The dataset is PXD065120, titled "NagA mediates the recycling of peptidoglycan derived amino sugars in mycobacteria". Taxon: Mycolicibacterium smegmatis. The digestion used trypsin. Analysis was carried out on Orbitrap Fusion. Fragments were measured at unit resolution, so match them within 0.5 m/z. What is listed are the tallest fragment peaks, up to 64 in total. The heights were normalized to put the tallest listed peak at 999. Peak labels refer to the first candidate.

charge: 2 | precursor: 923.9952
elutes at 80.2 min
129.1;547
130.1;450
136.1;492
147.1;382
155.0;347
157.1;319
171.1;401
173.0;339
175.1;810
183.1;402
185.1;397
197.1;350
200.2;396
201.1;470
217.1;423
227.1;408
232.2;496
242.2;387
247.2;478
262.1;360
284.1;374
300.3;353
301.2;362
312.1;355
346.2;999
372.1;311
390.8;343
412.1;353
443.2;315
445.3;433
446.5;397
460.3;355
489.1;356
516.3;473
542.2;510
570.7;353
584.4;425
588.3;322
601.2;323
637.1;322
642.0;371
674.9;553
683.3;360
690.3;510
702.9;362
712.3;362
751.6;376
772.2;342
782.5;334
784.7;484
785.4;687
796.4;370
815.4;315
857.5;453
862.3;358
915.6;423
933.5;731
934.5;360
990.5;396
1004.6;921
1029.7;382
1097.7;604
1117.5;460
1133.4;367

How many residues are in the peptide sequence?
Length: 18 residues.

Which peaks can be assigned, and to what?
147.1	y1 +K
460.3	y4 +LAE
690.3	y6 +TE
862.3	y8 +GD
933.5	y9 +A
1004.6	y10 +A
1117.5	y11 +L
751.6	y15^2+
346.2	b3 +VVM[+15.9949]
445.3	b4 +V
516.3	b5 +A
129.1	y1-H2O
171.1	a2
934.5	y9 M+1

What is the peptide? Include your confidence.
VVM[+15.9949]VALTLAAGDTELAEK
Confidence in the match: almost certain

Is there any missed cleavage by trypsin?
None were missed.

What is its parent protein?
Ribonucleoside-diphosphate reductase subunit alpha 1 (nrdE1, P0CG99), residues 138 to 155.

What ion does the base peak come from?
Identity of m/z 346.2: b3 - the first 3 residues (VVM), charge 1+.